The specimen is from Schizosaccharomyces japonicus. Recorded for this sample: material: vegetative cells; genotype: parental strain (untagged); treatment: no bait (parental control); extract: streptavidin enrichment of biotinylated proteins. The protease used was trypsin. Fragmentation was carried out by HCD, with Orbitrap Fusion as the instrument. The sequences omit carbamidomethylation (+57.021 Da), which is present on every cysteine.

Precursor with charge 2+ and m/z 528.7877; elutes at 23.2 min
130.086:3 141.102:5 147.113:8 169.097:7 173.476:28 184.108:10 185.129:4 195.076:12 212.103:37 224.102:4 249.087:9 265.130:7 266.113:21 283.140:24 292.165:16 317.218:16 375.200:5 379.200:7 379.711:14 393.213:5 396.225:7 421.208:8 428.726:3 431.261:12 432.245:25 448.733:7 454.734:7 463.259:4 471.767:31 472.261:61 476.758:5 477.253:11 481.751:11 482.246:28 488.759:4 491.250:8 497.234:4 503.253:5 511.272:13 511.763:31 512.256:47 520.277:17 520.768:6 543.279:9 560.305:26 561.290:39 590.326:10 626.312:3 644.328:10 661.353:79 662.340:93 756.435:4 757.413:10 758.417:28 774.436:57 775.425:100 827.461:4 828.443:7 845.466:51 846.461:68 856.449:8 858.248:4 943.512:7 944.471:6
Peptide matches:
- NPALTENGIK (confident)
Modifications: none
Error: -0.3 ppm
Protein: Phosphoglycerate mutase (gpm1, B6JZG9)
Neutral mass: 1055.561 Da
Order not shown by the fragments: G8-I9
Annotation:
- y_1-NH3, 130.086
- y_1, 147.113
- a_2, 184.108
- b_2-NH3, 195.076
- b_2, 212.103
- b_3-H2O, 265.130
- b_3-NH3, 266.113
- b_3, 283.140
- y_3, 317.218
- b_4-NH3, 379.200
- b_4, 396.225
- y_4, 431.261
- y_9++, 471.767
- parent-NH3++, 520.277
- y_5-NH3, 543.279
- y_5, 560.305
- b_6, 626.312
- y_6-NH3, 644.328
- y_6, 661.353
- y_7-NH3, 757.413
- y_7, 774.436
- y_8-H2O, 827.461
- y_8-NH3, 828.443
- y_8, 845.466